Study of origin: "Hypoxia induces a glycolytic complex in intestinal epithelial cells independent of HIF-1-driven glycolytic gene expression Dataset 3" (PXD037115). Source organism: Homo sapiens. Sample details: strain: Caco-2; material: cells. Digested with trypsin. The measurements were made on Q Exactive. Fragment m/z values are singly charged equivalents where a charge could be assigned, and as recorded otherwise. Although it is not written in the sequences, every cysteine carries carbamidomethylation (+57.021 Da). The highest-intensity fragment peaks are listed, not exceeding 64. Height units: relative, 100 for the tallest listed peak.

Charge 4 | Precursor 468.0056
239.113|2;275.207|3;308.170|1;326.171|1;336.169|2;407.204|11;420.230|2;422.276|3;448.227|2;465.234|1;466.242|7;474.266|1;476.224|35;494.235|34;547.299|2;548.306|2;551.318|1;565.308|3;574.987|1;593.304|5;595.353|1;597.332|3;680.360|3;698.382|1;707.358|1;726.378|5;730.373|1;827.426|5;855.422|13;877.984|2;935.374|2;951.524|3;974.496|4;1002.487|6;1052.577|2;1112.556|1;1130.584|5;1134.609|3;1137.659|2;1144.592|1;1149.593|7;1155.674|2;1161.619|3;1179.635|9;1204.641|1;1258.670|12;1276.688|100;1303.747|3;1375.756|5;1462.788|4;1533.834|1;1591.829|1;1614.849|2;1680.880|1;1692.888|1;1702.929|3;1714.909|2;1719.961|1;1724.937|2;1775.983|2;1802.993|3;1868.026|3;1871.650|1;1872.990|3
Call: unassigned